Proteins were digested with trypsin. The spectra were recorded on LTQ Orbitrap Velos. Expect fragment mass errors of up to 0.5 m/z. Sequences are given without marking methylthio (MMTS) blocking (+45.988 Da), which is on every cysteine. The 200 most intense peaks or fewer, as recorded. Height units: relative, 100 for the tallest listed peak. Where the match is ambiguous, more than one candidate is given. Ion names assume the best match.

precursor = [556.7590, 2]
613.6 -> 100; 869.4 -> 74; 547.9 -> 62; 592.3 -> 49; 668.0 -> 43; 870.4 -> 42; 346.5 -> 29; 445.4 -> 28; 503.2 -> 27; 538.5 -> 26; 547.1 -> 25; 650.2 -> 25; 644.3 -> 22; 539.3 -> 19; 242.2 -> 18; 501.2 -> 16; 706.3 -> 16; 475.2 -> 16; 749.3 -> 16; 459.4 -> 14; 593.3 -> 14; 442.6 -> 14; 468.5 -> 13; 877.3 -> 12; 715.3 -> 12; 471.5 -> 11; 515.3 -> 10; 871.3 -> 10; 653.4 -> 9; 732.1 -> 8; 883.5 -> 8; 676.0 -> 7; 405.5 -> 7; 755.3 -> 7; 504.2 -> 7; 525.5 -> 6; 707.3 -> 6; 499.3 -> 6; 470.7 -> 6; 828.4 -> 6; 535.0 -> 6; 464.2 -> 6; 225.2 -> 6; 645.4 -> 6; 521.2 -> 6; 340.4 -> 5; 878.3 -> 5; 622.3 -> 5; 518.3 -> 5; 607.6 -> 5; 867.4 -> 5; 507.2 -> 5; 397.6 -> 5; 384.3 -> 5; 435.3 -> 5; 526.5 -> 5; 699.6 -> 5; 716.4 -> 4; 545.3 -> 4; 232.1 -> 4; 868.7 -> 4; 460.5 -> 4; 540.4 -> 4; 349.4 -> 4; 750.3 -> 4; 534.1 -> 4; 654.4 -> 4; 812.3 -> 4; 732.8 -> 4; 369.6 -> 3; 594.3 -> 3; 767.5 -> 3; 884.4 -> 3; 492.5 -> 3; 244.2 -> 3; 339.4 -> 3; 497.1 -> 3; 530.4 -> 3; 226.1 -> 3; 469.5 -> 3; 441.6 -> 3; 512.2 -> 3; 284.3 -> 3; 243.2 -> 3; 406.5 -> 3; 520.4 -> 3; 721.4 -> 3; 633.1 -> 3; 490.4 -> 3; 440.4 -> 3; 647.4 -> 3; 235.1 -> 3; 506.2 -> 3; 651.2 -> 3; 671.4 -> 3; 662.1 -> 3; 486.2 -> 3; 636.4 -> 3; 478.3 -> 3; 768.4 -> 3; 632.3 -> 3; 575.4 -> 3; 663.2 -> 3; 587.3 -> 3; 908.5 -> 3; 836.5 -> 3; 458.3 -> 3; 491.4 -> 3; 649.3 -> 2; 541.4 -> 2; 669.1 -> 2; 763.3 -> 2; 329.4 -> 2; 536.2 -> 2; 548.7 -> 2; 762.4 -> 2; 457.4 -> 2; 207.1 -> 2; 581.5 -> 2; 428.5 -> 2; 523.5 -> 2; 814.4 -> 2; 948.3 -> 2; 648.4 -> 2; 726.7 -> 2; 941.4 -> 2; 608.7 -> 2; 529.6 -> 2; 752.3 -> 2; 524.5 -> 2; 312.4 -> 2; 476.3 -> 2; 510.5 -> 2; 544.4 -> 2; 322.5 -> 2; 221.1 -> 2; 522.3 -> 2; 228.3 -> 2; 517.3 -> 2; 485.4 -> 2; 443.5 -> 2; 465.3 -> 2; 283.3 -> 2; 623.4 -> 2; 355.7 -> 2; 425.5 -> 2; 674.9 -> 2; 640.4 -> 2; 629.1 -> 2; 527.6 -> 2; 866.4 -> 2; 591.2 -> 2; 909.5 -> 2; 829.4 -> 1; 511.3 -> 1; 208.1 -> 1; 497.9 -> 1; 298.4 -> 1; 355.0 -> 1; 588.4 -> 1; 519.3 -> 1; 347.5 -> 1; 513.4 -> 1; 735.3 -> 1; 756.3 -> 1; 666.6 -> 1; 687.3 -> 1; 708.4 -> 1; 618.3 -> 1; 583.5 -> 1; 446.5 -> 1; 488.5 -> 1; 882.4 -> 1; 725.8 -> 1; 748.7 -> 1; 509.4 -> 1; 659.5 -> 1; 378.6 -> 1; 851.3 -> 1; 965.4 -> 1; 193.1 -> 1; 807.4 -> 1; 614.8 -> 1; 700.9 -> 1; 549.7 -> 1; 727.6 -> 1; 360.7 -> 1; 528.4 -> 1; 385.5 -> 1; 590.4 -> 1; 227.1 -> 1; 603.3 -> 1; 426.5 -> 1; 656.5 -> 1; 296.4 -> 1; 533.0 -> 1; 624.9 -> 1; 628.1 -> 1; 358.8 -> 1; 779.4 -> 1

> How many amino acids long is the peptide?
10 amino acid residues.

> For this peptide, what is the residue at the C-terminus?
Arginine, written R.

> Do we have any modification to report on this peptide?
No, none to report.

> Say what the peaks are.
232.1 -> y2, 445.4 -> y4, 592.3 -> y5, 869.4 -> y8, 244.2 -> b2, 521.2 -> b5, 668.0 -> b6, 503.2 -> b5-18, 650.2 -> b6-18, 749.3 -> b7-18, 547.9 -> precursor-18^2, 446.5 -> y4+i, 522.3 -> b5+i, 593.3 -> y5+i, 669.1 -> b6+i, 870.4 -> y8+i

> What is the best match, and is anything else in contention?
ENGGYFVNGR - 0.99